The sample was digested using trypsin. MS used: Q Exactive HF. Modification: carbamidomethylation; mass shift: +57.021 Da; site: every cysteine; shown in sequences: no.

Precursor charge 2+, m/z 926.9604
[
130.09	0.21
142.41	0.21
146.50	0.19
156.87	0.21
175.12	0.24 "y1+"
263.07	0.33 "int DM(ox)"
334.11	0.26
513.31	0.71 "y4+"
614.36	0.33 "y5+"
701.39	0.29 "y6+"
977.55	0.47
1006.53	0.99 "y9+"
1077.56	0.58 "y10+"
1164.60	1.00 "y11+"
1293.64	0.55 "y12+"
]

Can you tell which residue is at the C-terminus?
Arginine, symbol R.

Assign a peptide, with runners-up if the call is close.
IADM(ox)LESAGTFSTPLQR
Match confidence: 99%

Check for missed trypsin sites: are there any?
None present.

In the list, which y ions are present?
y1, y4, y5, y6, y9, y10, y11 and y12.

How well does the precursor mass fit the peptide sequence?
Calc. m/z 926.9591, error +1.4 ppm.

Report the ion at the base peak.
The peak at m/z 1164.60 belongs to y11+, i.e. the last 11 residues (SAGTFSTPLQR), charge 1+.